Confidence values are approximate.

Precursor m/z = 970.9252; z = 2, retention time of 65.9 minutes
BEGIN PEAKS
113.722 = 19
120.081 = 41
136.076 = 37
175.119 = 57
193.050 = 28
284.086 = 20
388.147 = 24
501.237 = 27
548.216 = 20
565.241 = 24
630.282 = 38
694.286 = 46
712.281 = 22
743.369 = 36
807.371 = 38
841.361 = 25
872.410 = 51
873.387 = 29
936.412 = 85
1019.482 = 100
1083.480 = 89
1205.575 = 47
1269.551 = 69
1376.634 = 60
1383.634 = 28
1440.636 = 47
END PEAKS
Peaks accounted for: y1 (175.119), y4 (565.241), y5 (694.286), y6 (807.371), y7 (936.412), y8 (1083.480), y9 (1269.551), y11 (1440.636), b5 (501.237), b12 (1376.634), y4-NH3 (548.216), y5-CH4SO (630.282), y6-CH4SO (743.369), y7-CH4SO (872.410), y8-CH4SO (1019.482), b8-NH3 (841.361), internal SGNE (388.147), Imm-F (120.081)
Rank 1: ISGNEGNWFEIEM[+15.9949]NER
Certainty: 99%
Formula: C82H121N23O30S
Calculated monoisotopic mass: 1939.8370 Da
Intensity explained: 79%
Species: Homo sapiens
Neutral mass: 1939.836 Da
Order taken from the database: I1-E5, G6-N7, M13-E15

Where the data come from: Derived from Homo sapiens. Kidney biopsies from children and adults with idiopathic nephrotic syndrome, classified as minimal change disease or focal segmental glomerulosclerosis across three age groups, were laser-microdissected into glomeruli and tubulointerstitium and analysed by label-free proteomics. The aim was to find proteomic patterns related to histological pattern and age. Enzyme used for proteolysis: trypsin. Spectra were acquired by HCD fragmentation; the instrument was Orbitrap Exploris 480.